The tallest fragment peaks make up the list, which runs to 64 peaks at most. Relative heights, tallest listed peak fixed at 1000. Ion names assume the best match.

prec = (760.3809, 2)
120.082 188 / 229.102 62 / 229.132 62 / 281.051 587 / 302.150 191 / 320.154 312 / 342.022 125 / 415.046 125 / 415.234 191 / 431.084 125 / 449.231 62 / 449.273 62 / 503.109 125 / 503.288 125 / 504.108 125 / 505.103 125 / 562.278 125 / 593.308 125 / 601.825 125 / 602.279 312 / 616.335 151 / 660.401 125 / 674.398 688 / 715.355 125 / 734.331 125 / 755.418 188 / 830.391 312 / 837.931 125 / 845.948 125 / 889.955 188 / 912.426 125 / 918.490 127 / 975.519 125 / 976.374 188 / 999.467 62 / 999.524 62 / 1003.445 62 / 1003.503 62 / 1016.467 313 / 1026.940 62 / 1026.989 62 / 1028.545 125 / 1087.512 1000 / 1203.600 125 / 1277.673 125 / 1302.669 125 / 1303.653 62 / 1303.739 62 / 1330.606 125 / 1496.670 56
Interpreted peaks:
  602.279 y6
  830.391 y8 +DL
  1016.467 y9 +W
  1087.512 y10 +A
  229.132 y2-NH3
  999.467 y9-NH3
  302.150 b3-H2O
  415.234 b4-H2O
  120.082 immonium F
Match: ATFIAWDLPSGDAR
Probability: 90%
Chemical formula: C69H102N18O21
Calculated monoisotopic mass: 1518.7467 Da
Precursor mass error: +0.4 ppm
Intensity explained: 31%
Backbone bonds with an ion: 4 of 13
Observed mass: 1518.747 Da

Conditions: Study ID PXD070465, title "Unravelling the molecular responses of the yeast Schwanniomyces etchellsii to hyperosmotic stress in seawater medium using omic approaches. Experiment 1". Experimental condition: organism: Schwanniomyces etchellsii; strain: CECT 11406; material: yeast cells. Protease: trypsin. Mass spectrometer used: TripleTOF 6600+.